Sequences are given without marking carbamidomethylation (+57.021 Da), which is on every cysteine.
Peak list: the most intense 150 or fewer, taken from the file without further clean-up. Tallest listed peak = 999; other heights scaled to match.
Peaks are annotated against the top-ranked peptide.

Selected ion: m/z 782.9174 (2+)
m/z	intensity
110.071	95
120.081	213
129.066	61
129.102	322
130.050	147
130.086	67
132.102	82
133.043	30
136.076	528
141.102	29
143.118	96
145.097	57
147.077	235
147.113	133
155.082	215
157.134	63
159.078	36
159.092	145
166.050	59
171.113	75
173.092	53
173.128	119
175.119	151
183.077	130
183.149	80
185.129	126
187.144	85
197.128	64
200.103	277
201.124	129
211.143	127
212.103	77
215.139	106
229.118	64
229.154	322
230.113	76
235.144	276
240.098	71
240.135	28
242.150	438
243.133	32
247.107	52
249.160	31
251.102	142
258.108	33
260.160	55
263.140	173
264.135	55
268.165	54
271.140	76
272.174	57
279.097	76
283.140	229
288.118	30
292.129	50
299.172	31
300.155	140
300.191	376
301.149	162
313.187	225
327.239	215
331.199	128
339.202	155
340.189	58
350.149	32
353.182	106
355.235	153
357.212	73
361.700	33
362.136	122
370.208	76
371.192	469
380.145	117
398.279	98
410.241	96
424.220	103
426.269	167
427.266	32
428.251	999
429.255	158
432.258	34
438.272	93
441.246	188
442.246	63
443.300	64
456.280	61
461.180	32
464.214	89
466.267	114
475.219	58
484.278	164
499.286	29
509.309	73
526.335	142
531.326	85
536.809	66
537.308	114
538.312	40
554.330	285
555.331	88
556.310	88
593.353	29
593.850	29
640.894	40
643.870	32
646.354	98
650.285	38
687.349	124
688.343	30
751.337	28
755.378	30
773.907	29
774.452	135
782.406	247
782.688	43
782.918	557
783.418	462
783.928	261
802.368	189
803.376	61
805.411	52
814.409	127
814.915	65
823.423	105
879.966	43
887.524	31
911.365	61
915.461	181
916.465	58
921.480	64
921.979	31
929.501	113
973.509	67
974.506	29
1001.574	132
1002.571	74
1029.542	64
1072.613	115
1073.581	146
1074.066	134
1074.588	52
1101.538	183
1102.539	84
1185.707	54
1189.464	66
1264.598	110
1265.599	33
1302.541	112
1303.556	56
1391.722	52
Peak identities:
m/z 136.076: imm(Y)
m/z 175.119: y1
m/z 251.102: a2
m/z 279.097: b2
m/z 362.136: b3-H2O
m/z 380.145: b3
m/z 432.258: y4
m/z 475.219: b4-H2O
m/z 531.326: y5
m/z 536.809: y10++
m/z 593.353: y11++
m/z 593.850: y11++ M+1
m/z 643.870: y12++
m/z 646.354: y6
m/z 687.349: b13-NH3++
m/z 773.907: precursor-H2O++
m/z 774.452: y7
m/z 782.918: precursor++
m/z 783.418: precursor++ M+1
m/z 887.524: y8
m/z 1001.574: y9
m/z 1002.571: y9 M+1
m/z 1072.613: y10
m/z 1185.707: y11
Matches:
* DYTLANLKDVTVGR (90%)
Modified residues: none | Precursor error: -3.5 ppm | Bonds covered: 10 of 13 | From protein: Protein XRP2 (NEMVEDRAFT_v1g171129, A7SJ71) | Position in protein: 32-45 | Measured neutral mass: 1563.820 Da

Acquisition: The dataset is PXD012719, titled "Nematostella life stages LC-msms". The biological source of the sample is Nematostella vectensis. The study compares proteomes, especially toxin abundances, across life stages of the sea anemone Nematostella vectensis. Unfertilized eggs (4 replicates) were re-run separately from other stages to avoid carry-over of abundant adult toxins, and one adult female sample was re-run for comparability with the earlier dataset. Protease: trypsin. Instrument used: Q Exactive. Fragmentation used: HCD.